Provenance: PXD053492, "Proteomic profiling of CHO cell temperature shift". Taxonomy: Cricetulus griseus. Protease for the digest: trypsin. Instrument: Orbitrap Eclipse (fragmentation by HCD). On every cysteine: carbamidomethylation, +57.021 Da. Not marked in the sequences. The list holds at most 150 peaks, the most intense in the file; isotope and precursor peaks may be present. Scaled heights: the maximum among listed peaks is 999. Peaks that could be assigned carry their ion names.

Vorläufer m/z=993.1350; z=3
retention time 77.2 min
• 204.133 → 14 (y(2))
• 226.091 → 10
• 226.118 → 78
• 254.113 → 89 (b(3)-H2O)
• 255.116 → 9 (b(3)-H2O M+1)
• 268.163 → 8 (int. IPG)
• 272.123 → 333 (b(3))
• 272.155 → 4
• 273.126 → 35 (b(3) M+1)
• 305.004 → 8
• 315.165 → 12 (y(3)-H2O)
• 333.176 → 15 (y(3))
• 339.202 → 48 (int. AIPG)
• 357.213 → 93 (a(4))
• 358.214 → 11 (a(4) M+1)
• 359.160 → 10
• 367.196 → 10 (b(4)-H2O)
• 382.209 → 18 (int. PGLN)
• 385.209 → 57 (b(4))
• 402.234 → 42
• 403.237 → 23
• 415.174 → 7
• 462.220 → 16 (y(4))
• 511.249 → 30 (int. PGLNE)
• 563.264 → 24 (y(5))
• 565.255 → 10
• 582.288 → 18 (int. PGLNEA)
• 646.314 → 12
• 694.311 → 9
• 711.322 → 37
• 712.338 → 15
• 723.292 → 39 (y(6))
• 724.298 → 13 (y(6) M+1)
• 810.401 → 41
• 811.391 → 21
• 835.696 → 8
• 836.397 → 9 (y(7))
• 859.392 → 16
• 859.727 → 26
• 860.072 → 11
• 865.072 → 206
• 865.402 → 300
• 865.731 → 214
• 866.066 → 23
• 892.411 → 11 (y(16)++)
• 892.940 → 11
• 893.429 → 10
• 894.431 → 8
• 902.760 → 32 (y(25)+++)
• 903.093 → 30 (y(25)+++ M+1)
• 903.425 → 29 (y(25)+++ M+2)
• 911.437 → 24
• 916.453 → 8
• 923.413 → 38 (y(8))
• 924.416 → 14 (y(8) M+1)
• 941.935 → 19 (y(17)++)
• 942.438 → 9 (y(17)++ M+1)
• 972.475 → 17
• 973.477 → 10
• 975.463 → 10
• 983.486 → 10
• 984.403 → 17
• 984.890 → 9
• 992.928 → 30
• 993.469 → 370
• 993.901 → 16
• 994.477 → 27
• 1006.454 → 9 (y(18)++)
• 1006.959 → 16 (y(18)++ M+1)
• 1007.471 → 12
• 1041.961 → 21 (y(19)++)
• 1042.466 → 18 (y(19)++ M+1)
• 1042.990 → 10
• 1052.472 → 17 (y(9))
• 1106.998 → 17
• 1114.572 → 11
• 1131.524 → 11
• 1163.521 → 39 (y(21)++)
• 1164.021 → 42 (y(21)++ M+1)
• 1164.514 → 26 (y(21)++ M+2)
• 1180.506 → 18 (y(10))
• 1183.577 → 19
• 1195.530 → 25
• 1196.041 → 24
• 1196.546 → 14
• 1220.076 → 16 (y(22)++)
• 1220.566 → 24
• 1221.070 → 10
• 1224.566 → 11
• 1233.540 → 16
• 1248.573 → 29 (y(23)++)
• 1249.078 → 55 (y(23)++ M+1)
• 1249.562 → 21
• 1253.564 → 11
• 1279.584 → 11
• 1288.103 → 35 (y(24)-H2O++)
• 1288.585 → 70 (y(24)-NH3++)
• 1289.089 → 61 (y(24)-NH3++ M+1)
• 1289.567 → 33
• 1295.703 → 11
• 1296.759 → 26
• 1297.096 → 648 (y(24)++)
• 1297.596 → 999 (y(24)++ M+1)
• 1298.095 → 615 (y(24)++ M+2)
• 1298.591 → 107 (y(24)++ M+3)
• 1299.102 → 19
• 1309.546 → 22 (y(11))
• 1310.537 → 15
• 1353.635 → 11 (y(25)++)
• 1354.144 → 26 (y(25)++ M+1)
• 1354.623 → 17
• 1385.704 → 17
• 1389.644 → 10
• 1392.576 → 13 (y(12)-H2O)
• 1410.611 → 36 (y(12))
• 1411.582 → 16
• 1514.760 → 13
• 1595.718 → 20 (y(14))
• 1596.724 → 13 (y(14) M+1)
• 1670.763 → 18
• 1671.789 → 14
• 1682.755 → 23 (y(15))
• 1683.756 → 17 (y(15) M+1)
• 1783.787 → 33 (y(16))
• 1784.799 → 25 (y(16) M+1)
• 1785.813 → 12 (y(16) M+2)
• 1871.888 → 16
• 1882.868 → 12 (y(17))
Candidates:
* EAAIPGLNEAEVTSGKTEQESLCTEEGK (almost certain)
PTMs: only the fixed ones; Elemental formula: C122H201N33O51S; Precursor error: -1.3 ppm; Explained intensity: 66%; Backbone bonds with an ion: 22 of 27; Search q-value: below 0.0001; From protein: Nuclear autoantigenic sperm protein (Nasp, A0A8C2QDE0); Observed mass: 2976.383 Da